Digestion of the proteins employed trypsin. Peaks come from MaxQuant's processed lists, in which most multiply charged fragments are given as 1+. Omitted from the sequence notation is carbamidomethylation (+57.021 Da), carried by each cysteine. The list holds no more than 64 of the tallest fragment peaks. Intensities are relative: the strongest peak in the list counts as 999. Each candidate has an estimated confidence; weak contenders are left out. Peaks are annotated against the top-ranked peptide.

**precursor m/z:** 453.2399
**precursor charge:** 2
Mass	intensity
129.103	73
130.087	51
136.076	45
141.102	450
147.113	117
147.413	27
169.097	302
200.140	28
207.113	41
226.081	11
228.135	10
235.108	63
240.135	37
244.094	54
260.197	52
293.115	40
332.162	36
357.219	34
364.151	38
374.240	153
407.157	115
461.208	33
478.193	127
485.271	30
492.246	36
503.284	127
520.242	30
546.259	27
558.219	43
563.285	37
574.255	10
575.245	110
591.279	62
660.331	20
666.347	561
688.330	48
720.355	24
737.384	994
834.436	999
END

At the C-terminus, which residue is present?
K (lysine).

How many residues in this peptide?
Residues: 8.

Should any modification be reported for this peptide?
None to report.

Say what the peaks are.
y1-H2O 129.103, y1-NH3 130.087, imm Y 136.076, a2 141.102, y1 147.113, b2 169.097, internal NI-CO 200.140, internal AY-CO 207.113, internal EN-H2O 226.081, internal NI 228.135, internal AY 235.108, b3 240.135, internal EN 244.094, y2 260.197, internal YE 293.115, internal PAY 332.162, internal AYE 364.151, y3 374.240, internal YEN 407.157, internal AYEN 478.193, y4-H2O 485.271, y4 503.284, internal YENI 520.242, internal PAYEN 575.245, y5 666.347, internal PAYENI 688.330, y6-NH3 720.355, y6 737.384, y7 834.436

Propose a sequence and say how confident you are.
APAYENIK
Conf.: very high, 99%

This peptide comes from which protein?
Probable enoyl-CoA hydratase, mitochondrial (SFRICE_003762, A0A2H1VHS6, Spodoptera frugiperda), residues 31 to 38 (not unique: other genes encoding it, 2).